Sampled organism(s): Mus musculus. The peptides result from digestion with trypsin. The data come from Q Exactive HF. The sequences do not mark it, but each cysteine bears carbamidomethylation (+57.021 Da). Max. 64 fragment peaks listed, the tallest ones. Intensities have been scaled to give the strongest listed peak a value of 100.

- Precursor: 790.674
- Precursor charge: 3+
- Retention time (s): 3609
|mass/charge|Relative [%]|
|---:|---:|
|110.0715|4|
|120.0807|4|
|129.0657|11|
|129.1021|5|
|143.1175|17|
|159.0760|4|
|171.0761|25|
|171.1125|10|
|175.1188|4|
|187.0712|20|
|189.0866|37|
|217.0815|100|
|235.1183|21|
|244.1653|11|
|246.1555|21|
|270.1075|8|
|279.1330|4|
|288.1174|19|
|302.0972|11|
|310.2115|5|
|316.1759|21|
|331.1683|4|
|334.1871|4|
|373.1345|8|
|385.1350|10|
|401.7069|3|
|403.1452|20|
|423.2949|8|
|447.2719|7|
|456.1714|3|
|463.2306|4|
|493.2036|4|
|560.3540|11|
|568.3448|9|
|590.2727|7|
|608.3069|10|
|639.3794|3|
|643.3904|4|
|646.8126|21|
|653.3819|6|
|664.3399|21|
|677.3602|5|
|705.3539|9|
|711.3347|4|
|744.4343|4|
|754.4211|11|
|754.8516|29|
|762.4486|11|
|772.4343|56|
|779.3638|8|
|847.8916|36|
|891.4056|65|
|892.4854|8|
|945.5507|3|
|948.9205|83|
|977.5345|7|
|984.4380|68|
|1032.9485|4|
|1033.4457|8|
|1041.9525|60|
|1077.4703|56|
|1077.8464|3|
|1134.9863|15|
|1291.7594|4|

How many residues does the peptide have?
Length: 21 residues.

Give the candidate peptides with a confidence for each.
TDADADSWSEIREDDAAFEAR (0.99)

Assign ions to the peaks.
120.0807 (imm. F), 159.0760 (int. DA-CO), 175.1188 (y1), 187.0712 (int. DA), 189.0866 (a2), 217.0815 (b2), 246.1555 (y2), 270.1075 (b3-H2O), 288.1174 (b3), 302.0972 (int. DAD), 373.1345 (int. DADA), 385.1350 (b4-H2O), 403.1452 (b4), 456.1714 (b5-H2O), 590.2727 (y10²⁺), 646.8126 (y11²⁺), 664.3399 (y6), 711.3347 (y12²⁺), 754.8516 (y13²⁺), 779.3638 (y7), 847.8916 (y14²⁺), 891.4056 (y15²⁺), 948.9205 (y16²⁺), 984.4380 (y17²⁺), 1032.9485 (y18-H2O²⁺), 1033.4457 (y18-NH3²⁺), 1041.9525 (y18²⁺), 1077.4703 (y19²⁺), 1134.9863 (y20²⁺)

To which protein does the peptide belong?
Ankyrin-2 (Ank2, Q8C8R3), residues 2995 to 3015.

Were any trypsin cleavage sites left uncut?
Yes; the enzyme missed 1, after R12.

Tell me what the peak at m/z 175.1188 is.
For m/z 175.1188, the assignment is y1: the last residue (R), charge 1+.

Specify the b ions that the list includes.
b2, b3 and b4.